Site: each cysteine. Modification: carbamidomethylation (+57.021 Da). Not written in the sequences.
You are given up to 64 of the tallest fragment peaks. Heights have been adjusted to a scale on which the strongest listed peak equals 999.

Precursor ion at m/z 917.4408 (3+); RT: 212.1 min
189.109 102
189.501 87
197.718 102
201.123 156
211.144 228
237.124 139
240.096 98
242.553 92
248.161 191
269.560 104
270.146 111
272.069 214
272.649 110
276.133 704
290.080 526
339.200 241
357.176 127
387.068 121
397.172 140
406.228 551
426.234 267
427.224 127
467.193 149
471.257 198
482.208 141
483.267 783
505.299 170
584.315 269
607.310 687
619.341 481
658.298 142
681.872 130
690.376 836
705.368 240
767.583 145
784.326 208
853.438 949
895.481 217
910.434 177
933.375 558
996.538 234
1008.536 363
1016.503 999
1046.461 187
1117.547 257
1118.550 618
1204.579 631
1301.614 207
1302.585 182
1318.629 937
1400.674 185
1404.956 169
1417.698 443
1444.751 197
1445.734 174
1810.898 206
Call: ECPLSQSMISSIVNSTYYANVSATK - 99%
PTMs: only the fixed ones; Formula: C117H188N30O42S2; Share of listed intensity explained: 56%; Bond coverage: 14 of 24; From protein: DNA-binding protein SATB2 (SATB2, Q9UPW6); Neutral mass: 2749.301 Da; Residues whose order the peaks leave open: E1-C2, P3-M8, S10-I12, S22-A23, T24-K25
Marked peaks: 201.123: int LS; 211.144: int PL; 248.161: y2; 272.069: b2-H2O; 290.080: b2; 406.228: y4; 426.234: int PLSQ; 427.224: y8++; 482.208: b4-H2O; 505.299: y5; 619.341: y6; 690.376: y7; 784.326: b7-H2O; 853.438: y8; 933.375: b8; 1016.503: y9; 1046.461: b9; 1117.547: y10; 1204.579: y11; 1301.614: y12-NH3; 1318.629: y12; 1400.674: y13-NH3; 1417.698: y13

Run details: The sample under study is from Homo sapiens. Conditions of this sample: strain: LoVo. The peptides result from digestion with trypsin. The experiment used HCD for fragmentation.